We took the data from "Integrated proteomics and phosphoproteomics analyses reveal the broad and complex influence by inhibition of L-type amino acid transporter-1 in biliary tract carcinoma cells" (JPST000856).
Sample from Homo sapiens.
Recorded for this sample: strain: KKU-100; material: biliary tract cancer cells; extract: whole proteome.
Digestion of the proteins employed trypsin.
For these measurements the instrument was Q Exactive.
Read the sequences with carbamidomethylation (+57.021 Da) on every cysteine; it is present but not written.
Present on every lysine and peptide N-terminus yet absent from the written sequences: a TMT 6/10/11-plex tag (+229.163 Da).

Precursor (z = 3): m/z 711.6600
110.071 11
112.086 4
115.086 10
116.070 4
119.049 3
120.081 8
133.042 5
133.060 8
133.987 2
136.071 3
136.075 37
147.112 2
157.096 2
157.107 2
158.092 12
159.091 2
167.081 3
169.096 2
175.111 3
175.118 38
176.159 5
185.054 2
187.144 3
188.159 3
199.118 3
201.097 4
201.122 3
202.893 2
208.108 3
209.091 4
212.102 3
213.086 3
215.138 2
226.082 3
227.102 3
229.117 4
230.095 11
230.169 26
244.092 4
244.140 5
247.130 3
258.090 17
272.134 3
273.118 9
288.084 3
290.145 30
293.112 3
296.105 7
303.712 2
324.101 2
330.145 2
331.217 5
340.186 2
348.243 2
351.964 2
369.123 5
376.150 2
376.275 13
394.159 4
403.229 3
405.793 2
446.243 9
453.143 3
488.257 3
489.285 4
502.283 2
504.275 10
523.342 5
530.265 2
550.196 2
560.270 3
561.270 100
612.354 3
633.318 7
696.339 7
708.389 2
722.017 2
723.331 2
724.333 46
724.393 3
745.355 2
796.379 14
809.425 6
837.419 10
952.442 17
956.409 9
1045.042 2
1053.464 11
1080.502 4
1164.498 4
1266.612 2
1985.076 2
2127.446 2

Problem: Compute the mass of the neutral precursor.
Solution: 2131.958 Da, obtained as 3 × (m/z − 1.00728).

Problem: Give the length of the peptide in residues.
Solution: Residues: 15.

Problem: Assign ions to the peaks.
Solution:
| m/z | ion |
|---|---|
| 175.118 | y1 |
| 290.145 | y2 |
| 403.229 | y3 |
| 504.275 | y4 |
| 633.318 | y5 |
| 796.379 | y6 |
| 956.409 | y7 |
| 1053.464 | y8 |
| 331.217 | b1 |
| 446.243 | b2 |
| 561.270 | b3 |
| 724.333 | b4 |
| 837.419 | b5 |
| 952.442 | b6 |
| 1080.502 | b7 |
| 157.107 | y1-H2O |
| 158.092 | y1-NH3 |
| 272.134 | y2-H2O |
| 273.118 | y2-NH3 |
| 1164.498 | y9-NH3 |
| 696.339 | a4 |
| 809.425 | a5 |
| 187.144 | int(TI-CO) |
| 201.122 | int(LD-CO) |
| 215.138 | int(TI) |
| 229.117 | int(LD) |
| 230.095 | int(PC-CO) |
| 244.092 | int(DQ) |
| 258.090 | int(PC) |
| 293.112 | int(YE) |
| 296.105 | int(CY-CO) |
| 324.101 | int(CY) |
| 376.150 | int(YET-H2O) |
| 394.159 | int(YET) |
| 453.143 | int(CYE) |
| 550.196 | int(PCYE) |
| 112.086 | imm. R-NH3 |
| 133.042 | imm. C(cam) |
| 136.075 | imm. Y |
| 230.169 | intact tag |

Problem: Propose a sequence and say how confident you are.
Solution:
#1 TDDYLDQPCYETIN(+0.98)R - 0.99